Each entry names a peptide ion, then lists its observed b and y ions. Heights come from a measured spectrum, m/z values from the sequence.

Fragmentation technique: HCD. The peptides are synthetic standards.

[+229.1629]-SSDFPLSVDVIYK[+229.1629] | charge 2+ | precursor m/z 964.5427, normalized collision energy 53
(876.4664,2) [b6]
(763.3824,3) [b5]
(666.3297,15) [b4]
(652.4232,1) [y3]
(539.3391,6) [y2]
(519.2612,100) [b3]
(404.2343,15) [b2]
(376.2757,9) [y1]
(317.2022,21) [b1]

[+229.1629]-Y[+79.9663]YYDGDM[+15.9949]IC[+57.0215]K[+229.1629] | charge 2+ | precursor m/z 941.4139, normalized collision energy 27
(1506.5520,3) [b9]
(1409.6278,6) [y9]
(1346.5214,5) [b8]
(1233.4373,3) [b7]
(1086.4019,46) [b6]
(1083.5012,6) [y7]
(971.3749,3) [b5]
(968.4742,56) [y6]
(914.3535,100) [b4]
(911.4528,3) [y5]
(799.3265,11) [b3]
(796.4258,33) [y4]
(649.3904,9) [y3]
(636.2632,13) [b2]
(536.3064,28) [y2]
(473.1999,23) [b1]
(376.2757,29) [y1]

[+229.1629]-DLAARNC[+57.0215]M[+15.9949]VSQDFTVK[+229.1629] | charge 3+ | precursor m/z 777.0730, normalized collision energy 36
(1299.6816,5) [y9]
(1152.6462,8) [y8]
(1053.5778,32) [y7]
(966.5458,17) [y6]
(936.4689,6) [y14++]
(927.9374,6) [b14++]
(877.4136,8) [b13++]
(865.4318,4) [y12++]
(838.4872,35) [y5]
(803.8794,23) [b12++]
(723.4603,70) [y4]
(682.3366,8) [b10++]
(650.3444,9) [y9++]
(638.8206,3) [b9++]
(600.3555,18) [b4]
(589.2864,9) [b8++]
(576.3918,40) [y3]
(529.3184,16) [b3]
(515.7687,11) [b7++]
(475.3441,39) [y2]
(458.2812,16) [b2]
(435.7534,12) [b6++]
(378.7319,13) [b5++]
(376.2757,100) [y1]
(345.1971,46) [b1]

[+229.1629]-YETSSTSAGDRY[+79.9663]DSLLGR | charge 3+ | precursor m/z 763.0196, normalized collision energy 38
(1228.5531,12) [b10]
(1056.9698,26) [b17++]
(1056.5046,15) [b8]
(1028.4591,16) [b16++]
(985.4676,12) [b7]
(971.9171,20) [b15++]
(947.9125,9) [y17++]
(915.3751,26) [b14++]
(903.3972,13) [y7]
(898.4355,12) [b6]
(883.3912,17) [y16++]
(871.8591,52) [b13++]
(832.8674,11) [y15++]
(814.3456,5) [b12++]
(797.3879,19) [b5]
(789.3514,9) [y14++]
(745.8354,4) [y13++]
(710.3558,21) [b4]
(695.3116,9) [y12++]
(692.8307,8) [b11++]
(660.3675,14) [y6]
(651.7955,12) [y11++]
(623.3238,17) [b3]
(616.2770,17) [y10++]
(587.7662,6) [y9++]
(545.3406,100) [y5]
(530.2528,63) [y8++]
(522.2761,28) [b2]
(458.3085,12) [y4]
(393.2336,26) [b1]
(345.2245,31) [y3]
(232.1404,52) [y2]
(175.1190,65) [y1]

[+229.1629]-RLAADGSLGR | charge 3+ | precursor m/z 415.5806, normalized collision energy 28
(900.5101,1) [b7]
(746.3792,2) [y8]
(675.3420,3) [y7]
(604.3049,10) [y6]
(535.8114,16) [b9++]
(507.3007,9) [b8++]
(489.2780,51) [y5]
(450.7587,13) [b7++]
(432.2565,5) [y4]
(407.2426,4) [b6++]
(378.7319,100) [b5++]
(345.2245,5) [y3]
(321.2184,3) [b4++]
(285.6999,3) [b3++]
(232.1404,3) [y2]
(193.6393,5) [b1++]
(175.1190,8) [y1]

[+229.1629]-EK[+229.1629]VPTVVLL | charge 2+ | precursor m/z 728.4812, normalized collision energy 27
(1211.7764,2) [b7]
(1112.7080,2) [b6]
(815.5391,4) [b3]
(662.9338,93) [b8++]
(641.4232,3) [y6]
(606.3918,100) [b7++]
(556.8576,36) [b6++]
(507.3234,7) [b5++]
(359.2128,1) [b1]
(245.1860,6) [y2]

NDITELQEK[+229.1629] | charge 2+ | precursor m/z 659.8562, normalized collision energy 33
(976.5513,62) [y6]
(875.5035,38) [y5]
(746.4610,62) [y4]
(633.3769,100) [y3]
(505.3183,75) [y2]
(444.2089,12) [b4]
(376.2757,100) [y1]
(343.1612,62) [b3]
(230.0771,88) [b2]

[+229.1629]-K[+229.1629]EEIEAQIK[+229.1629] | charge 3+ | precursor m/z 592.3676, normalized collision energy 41
(1087.6399,14) [b5]
(845.5133,19) [b3]
(817.4981,19) [y5]
(688.4555,29) [y4]
(617.4184,26) [y3]
(579.8422,25) [b6++]
(544.3236,62) [b5++]
(530.3160,12) [y7++]
(489.3598,48) [y2]
(479.8023,33) [b4++]
(423.2603,86) [b3++]
(376.2757,100) [y1]
(358.7390,42) [b2++]

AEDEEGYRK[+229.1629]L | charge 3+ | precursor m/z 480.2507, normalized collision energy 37
(684.3538,25) [y9++]
(619.8326,100) [y8++]
(562.3191,40) [y7++]
(497.7978,23) [y6++]
(489.3598,12) [y2]
(433.2765,27) [y5++]
(404.7657,2) [y4++]
(323.2341,2) [y3++]
(316.1139,3) [b3]
(201.0870,16) [b2]
(132.1019,6) [y1]

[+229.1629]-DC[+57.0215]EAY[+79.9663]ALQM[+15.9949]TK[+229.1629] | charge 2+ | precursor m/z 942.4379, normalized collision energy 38
(1260.5170,16) [b8]
(1250.6053,2) [y8]
(1132.4584,27) [b7]
(1019.3743,33) [b6]
(948.3372,39) [b5]
(936.5386,3) [y6]
(752.4174,7) [y4]
(705.3075,47) [b4]
(634.2704,55) [b3]
(624.3588,10) [y3]
(505.2278,30) [b2]
(477.3234,54) [y2]
(376.2757,100) [y1]
(345.1971,84) [b1]